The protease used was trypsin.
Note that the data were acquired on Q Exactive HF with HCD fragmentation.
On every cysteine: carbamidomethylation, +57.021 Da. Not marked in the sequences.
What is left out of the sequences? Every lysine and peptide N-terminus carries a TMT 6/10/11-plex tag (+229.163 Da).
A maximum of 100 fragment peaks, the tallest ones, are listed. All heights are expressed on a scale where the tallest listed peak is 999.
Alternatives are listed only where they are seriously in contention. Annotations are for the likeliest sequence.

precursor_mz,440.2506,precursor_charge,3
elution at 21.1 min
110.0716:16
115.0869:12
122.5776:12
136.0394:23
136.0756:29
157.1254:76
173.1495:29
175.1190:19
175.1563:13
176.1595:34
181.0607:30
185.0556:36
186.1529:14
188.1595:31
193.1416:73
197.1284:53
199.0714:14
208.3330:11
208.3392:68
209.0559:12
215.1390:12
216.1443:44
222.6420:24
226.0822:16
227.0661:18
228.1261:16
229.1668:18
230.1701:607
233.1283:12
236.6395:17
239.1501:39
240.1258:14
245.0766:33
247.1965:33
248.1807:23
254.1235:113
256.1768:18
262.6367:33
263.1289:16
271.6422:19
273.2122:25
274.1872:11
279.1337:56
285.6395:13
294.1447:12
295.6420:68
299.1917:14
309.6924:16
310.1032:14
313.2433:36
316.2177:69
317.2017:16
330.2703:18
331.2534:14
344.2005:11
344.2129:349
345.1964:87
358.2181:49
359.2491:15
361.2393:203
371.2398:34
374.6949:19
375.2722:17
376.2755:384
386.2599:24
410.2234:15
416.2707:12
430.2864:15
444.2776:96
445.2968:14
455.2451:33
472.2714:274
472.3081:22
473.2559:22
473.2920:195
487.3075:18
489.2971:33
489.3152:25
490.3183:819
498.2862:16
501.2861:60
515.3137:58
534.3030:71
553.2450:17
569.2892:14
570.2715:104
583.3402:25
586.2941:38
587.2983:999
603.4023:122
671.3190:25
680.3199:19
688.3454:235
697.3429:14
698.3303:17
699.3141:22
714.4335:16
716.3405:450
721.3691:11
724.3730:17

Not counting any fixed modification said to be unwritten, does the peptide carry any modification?
No, nothing to report.

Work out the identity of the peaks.
| m/z | ion |
|---|---|
| 376.2755 | y1 +K |
| 490.3183 | y2 +N |
| 603.4023 | y3 +I |
| 344.2129 | b1 +N |
| 472.2714 | b2 +Q |
| 587.2983 | b3 +D |
| 716.3405 | b4 +E |
| 359.2491 | y1-NH3 |
| 472.3081 | y2-H2O |
| 473.2920 | y2-NH3 |
| 714.4335 | y4-H2O |
| 455.2451 | b2-NH3 |
| 569.2892 | b3-H2O |
| 570.2715 | b3-NH3 |
| 698.3303 | b4-H2O |
| 699.3141 | b4-NH3 |
| 316.2177 | a1 |
| 444.2776 | a2 |
| 688.3454 | a4 |
| 227.0661 | internal DE-H2O |
| 245.0766 | internal DE |
| 230.1701 | cleaved tag |

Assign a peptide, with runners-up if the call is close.
NQDEINK (prob. 99%)

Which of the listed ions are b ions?
b1, b2, b3 and b4.

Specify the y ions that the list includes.
y1, y2 and y3.

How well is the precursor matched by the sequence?
Theoretical m/z = 440.2504, thus error = +0.4 ppm.

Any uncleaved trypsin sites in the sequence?
No, none.